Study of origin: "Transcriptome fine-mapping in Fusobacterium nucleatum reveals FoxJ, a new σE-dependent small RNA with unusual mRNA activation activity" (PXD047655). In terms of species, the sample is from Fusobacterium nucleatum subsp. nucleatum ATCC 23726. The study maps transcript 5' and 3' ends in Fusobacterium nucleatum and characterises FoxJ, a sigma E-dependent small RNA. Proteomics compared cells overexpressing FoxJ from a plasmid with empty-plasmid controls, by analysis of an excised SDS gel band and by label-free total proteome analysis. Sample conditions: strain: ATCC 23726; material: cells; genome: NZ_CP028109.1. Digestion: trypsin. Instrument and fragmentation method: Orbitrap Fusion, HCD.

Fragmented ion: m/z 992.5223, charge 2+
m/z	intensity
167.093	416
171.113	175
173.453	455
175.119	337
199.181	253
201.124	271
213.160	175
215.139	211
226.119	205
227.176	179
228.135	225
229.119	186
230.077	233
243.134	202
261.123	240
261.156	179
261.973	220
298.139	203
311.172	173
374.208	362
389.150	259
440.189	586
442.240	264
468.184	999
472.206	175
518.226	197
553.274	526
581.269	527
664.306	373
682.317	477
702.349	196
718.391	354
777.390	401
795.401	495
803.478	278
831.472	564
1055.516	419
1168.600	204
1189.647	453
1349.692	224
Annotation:
1189.647 y10
468.184 b4
581.269 b5 +I
682.317 b6 +T
795.401 b7 +L
1055.516 b9 +PY
1168.600 b10 +I
664.306 b6-18
777.390 b7-18
440.189 a4
553.274 a5
374.208 LPY internal
472.206 NDEL internal
702.349 PYIVND internal
Candidate peptides:
1) GTDH(cam)ITLPYIVNDELVK, probability 35%
Precursor neutral mass: 1983.030 Da